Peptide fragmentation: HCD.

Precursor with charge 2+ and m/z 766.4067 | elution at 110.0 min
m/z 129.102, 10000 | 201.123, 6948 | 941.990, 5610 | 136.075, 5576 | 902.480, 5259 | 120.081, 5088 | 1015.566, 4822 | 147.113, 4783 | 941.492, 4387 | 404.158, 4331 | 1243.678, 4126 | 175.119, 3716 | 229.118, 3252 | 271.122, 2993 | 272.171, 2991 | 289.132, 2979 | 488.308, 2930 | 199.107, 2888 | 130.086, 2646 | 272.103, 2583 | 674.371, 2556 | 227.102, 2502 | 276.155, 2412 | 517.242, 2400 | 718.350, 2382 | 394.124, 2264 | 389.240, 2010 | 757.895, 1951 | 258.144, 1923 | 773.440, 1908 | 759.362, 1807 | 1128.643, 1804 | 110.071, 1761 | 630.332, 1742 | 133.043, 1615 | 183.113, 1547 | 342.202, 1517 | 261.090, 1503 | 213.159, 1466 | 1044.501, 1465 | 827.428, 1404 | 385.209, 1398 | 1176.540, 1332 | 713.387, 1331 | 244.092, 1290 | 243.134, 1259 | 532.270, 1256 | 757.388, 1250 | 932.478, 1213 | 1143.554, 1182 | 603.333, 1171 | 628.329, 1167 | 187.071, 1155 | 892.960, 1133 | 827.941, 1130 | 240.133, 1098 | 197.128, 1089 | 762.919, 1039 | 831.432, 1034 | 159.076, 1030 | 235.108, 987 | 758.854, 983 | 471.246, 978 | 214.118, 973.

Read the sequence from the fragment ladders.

The neutral mass of the precursor (m/z 766.4067, 2+) is 1530.799 Da.

y fragments, read from the C-terminus, starting with one water and one proton (19.018):
y1 147.113: +128.095 = K
y2 276.155: +129.042 = E
y3 389.240: +113.085 = L/I
y4 488.308: +99.068 = V
y5 603.333: +115.025 = D
y6 674.371: +71.038 = A
y7 773.440: +99.069 = V
y8 902.480: +129.040 = E
y9 1015.566: +113.086 = L/I
y10 1128.643: +113.077 = L/I
y11 1243.678: +115.035 = D
Last y -> MH+ (whole peptide): 288.13 = a gap, perhaps C(+57.02) + K

The b ladder begins at 1.007 (a proton) and is read from the N-terminus:
b2 289.132: +288.125 = a gap, perhaps C(+57.02) + K
b3 404.158: +115.026 = D
b4 517.242: +113.084 = L/I
b5 630.332: +113.090 = L/I
b6 759.362: +129.030 = E
b ion 1044.501: +285.139 = a gap, perhaps E + R, or V + W

What the steps support is [gap 288.125]DLLEVADVLEK; they leave the rest open. I and L are not distinguished.

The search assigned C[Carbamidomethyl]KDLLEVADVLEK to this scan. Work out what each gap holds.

288.125 Da is C[Carbamidomethyl]K, whose residues add up to 288.126.
Peptide mass: 1530.796 Da (calculated).

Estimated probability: 99%
Explained peaks: 147.113 y(1) +K, 276.155 y(2) +E, 389.240 y(3) +L, 488.308 y(4) +V, 603.333 y(5) +D, 674.371 y(6) +A, 773.440 y(7) +V, 902.480 y(8) +E, 1015.566 y(9) +L, 1128.643 y(10) +L, 1243.678 y(11) +D, 289.132 b(2) +C[Carbamidomethyl]K, 404.158 b(3) +D, 517.242 b(4) +L, 630.332 b(5) +L, 759.362 b(6) +E, 1044.501 b(9) +VAD, 129.102 y(1)-18, 130.086 y(1)-17, 258.144 y(2)-18, 271.122 b(2)-18, 272.103 b(2)-17, 133.043 a(1), 757.895 prec-17(2+), 159.076 internal AD-28, 187.071 internal AD, 201.123 internal DL-28, 213.159 internal VL, 229.118 internal DL, 243.134 internal LE, 342.202 internal DLL, 385.209 internal VADV, 471.246 internal DLLE